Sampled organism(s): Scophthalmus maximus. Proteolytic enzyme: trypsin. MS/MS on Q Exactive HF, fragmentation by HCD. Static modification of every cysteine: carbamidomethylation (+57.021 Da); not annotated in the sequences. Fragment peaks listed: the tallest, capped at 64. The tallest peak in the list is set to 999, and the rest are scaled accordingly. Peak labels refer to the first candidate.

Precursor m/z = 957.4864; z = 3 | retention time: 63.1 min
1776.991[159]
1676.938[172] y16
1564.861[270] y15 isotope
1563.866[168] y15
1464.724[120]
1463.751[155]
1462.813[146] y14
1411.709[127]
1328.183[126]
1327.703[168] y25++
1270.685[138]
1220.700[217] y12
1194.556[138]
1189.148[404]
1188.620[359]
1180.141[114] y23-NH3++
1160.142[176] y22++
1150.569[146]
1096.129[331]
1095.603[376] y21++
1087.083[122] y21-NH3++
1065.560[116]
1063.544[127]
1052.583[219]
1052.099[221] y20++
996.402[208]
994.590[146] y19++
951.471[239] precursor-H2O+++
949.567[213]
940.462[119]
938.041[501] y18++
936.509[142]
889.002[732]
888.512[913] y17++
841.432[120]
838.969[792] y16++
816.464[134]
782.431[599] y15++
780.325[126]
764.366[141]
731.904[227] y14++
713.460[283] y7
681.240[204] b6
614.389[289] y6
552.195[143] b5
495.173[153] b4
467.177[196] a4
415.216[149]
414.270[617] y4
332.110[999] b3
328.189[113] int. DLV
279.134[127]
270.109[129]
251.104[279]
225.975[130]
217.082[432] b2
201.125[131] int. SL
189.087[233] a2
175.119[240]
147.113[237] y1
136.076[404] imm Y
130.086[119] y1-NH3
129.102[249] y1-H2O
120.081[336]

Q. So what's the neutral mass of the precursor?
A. The expression (m/z − 1.00728) × 3 evaluates to 2869.437 Da.

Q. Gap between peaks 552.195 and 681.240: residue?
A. Gap: 129.045 | Match: glutamate (E) | Residue mass: 129.043

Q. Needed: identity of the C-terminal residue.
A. The residue is lysine (K).

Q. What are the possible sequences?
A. SEDYGESDLVVLTNQGDVHVVSLPAVK
Probability: 0.99

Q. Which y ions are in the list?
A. y1, y4, y6, y7, y12, y14, y15, y16, y17, y18, y19, y20, y21, y22 and y25.

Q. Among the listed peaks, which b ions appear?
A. b2, b3, b4, b5 and b6.